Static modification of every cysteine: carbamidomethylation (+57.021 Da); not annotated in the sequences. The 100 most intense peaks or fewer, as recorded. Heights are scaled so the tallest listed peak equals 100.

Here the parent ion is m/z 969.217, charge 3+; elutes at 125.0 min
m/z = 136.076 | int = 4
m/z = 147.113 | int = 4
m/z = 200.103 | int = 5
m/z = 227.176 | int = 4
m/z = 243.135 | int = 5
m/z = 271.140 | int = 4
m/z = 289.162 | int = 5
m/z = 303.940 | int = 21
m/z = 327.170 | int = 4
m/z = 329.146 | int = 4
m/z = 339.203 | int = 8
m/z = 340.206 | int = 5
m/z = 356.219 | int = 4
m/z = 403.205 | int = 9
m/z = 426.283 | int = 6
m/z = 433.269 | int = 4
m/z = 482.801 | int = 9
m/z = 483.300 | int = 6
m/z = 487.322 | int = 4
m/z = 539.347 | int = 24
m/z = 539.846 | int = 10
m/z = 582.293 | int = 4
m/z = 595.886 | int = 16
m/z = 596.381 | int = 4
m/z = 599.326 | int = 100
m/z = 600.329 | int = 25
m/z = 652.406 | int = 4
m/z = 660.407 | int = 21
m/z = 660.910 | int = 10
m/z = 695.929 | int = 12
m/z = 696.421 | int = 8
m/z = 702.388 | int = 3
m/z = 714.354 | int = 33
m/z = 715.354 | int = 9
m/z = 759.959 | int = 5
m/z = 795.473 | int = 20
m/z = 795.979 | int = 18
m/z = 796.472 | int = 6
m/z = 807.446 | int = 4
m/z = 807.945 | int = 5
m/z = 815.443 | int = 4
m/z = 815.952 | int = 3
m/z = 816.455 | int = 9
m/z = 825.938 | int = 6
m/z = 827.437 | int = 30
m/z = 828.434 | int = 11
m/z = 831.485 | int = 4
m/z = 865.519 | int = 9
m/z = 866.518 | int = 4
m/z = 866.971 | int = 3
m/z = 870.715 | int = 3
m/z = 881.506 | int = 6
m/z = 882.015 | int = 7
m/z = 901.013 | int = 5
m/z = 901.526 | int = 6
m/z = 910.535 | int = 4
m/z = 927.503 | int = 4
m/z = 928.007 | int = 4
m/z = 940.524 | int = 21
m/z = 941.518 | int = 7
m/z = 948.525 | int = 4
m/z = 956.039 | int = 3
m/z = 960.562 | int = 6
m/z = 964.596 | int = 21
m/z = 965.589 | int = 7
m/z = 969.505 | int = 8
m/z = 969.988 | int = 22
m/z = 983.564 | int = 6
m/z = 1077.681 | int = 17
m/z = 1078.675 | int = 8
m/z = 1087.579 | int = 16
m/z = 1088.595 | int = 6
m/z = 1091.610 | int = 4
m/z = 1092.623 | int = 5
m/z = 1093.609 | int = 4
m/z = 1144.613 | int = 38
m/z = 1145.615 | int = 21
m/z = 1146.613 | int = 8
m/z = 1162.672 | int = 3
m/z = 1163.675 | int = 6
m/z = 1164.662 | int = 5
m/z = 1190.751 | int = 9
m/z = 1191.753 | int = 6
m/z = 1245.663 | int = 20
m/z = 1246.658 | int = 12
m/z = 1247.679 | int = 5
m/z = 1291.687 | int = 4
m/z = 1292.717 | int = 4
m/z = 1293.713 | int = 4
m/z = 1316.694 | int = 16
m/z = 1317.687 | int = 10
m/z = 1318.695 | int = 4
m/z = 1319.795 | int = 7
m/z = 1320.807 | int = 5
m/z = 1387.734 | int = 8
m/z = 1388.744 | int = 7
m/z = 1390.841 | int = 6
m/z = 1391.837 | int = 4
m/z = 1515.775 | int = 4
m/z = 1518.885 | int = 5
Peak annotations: y2 = 289.162, y3 = 403.205, y5 = 599.326, y6 = 714.354, y7 = 827.437, y8 = 940.524, y9 = 1087.579, y10 = 1144.613, y11 = 1245.663, y12 = 1316.694, y13 = 1387.734, y14 = 1515.775, b4 = 426.283, b9 = 865.519, b9(2+) = 433.269, b10 = 964.596, b10(2+) = 482.801, b11 = 1077.681, b11(2+) = 539.347, b12 = 1190.751, b12(2+) = 595.886, b13 = 1319.795, b13(2+) = 660.407, b14 = 1390.841, b14(2+) = 695.929, b15 = 1518.885, b15(2+) = 759.959, b16(2+) = 795.473, b18(2+) = 881.506, b20(2+) = 983.564, y5-17 = 582.293, b19-18(2+) = 901.013, b19-17(2+) = 901.526, int(AQ) = 200.103, int(LL) = 227.176, int(LE) = 243.135, int(AQA) = 271.140, int(EAQ) = 329.146, int(LLE) = 356.219, b10(2+) isotope = 483.300, b11(2+) isotope = 539.846, y5 isotope = 600.329, b13(2+) isotope = 660.910, y6 isotope = 715.354, b16(2+) isotope = 795.979, y7 isotope = 828.434, b9 isotope = 866.518, b18(2+) isotope = 882.015, y10 isotope = 1145.615, y10 2nd isotope = 1146.613, b12 isotope = 1191.753, y11 isotope = 1246.658, y12 isotope = 1317.687, y12 2nd isotope = 1318.695, b13 isotope = 1320.807, y13 isotope = 1388.744, b14 isotope = 1391.837
Call: GVLRPGTALVLLEAQAATGFIIDPVNNR
Estimated confidence: 99%
Formula: C130H217N37O38
Share of listed intensity explained: 75%
Protein match: Epiplakin (Eppk1, Q8R0W0)
Neutral mass: 2904.629 Da
Residues the ladder does not order: G1-R4, P5-L9, P24-V25, N27-R28

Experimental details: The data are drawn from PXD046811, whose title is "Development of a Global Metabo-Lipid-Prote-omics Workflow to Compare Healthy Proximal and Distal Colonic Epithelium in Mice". The sample was prepared from Mus musculus. Experimental condition: genotype: wild type; health: healthy. Protein digestion was performed with trypsin. Fragmentation: HCD; instrument: Q Exactive HF-X.